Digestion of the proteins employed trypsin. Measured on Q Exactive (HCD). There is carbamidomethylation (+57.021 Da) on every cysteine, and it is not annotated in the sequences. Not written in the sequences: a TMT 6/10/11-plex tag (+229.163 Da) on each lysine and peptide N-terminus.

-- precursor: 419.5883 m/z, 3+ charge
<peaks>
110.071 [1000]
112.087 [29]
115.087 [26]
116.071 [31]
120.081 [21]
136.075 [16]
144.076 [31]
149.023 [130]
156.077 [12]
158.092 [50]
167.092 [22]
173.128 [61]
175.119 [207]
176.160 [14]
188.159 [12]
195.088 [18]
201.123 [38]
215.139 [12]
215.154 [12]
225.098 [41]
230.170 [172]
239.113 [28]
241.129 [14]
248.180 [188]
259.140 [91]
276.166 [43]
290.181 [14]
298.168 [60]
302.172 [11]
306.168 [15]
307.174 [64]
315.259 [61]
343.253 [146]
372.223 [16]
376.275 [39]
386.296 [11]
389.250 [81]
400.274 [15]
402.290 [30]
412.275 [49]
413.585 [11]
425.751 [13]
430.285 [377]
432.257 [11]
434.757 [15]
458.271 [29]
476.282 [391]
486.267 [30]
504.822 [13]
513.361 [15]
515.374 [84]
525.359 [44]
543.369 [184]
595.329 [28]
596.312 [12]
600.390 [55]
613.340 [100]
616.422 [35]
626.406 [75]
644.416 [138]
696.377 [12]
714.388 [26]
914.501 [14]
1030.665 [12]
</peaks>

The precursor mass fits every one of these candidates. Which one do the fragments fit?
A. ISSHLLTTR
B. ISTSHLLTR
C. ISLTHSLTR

C, ISLTHSLTR.

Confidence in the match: secure, 99%
Interpreted peaks: 110.071 [immonium H], 112.087 [immonium R-NH3], 158.092 [y1-NH3], 173.128 [int(SL-CO)], 175.119 [y1], 201.123 [int(SL)], 215.139 [int(LT)], 225.098 [int(HS)], 230.170 [intact tag], 239.113 [int(TH)], 259.140 [y2-NH3], 276.166 [y2], 298.168 [y5-H2O(2+)], 302.172 [int(SLT)], 307.174 [y5(2+)], 315.259 [a1], 343.253 [b1], 372.223 [y3-NH3], 389.250 [y3], 402.290 [a2], 412.275 [b2-H2O], 413.585 [parent-H2O(3+)], 425.751 [b6-H2O(2+)], 430.285 [b2], 434.757 [b6(2+)], 458.271 [y4-H2O], 476.282 [y4], 515.374 [a3], 525.359 [b3-H2O], 543.369 [b3], 595.329 [y5-H2O], 596.312 [y5-NH3], 613.340 [y5], 616.422 [a4], 626.406 [b4-H2O], 644.416 [b4], 696.377 [y6-H2O], 714.388 [y6], 914.501 [y8]